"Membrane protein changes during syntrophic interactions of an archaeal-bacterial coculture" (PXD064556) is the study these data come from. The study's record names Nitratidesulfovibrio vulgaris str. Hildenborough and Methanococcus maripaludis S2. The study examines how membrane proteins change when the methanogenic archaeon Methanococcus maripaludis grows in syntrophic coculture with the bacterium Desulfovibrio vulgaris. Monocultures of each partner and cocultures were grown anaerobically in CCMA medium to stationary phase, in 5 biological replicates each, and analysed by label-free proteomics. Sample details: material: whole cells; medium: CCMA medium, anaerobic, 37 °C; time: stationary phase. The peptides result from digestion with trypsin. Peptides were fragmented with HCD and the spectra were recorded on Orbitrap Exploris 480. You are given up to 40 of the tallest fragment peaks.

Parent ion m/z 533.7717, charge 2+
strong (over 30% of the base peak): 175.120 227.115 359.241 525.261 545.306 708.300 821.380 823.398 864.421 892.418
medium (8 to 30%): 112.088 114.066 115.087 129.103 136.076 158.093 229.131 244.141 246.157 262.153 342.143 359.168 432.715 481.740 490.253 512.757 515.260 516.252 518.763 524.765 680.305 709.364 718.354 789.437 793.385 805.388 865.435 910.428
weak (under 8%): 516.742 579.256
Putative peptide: SRDYGEIAR
Probability: 99%
Calculated monoisotopic mass: 1065.5203 Da; Precursor mass error: +8.0 ppm; Bond coverage: 8 of 8; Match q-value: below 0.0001; Source protein: Chorismate synthase (aroC, Q72DN5); Location: 92-100; Measured neutral mass: 1065.529 Da
Fragment annotation: 823.398 y7+, 175.120 y1+, 708.300 b6+, 892.418 b8+, 227.115 b2-NH3+, 821.380 b7+, 359.241 y3+, 545.306 y5+, 525.261 prec-NH3++, 864.421 a8+, 359.168 b3+, 481.740 y8-NH3++, 524.765 prec-H2O++, 342.143 b3-NH3+, 229.131 y2-NH3+, 158.093 y1-NH3+, 244.141 b2+, 680.305 a6+, 112.088 R-NH3 immonium, 805.388 y7-H2O+, 490.253 y8++, 793.385 a7+, 246.157 y2+, 136.076 Y immonium, 579.256 b5+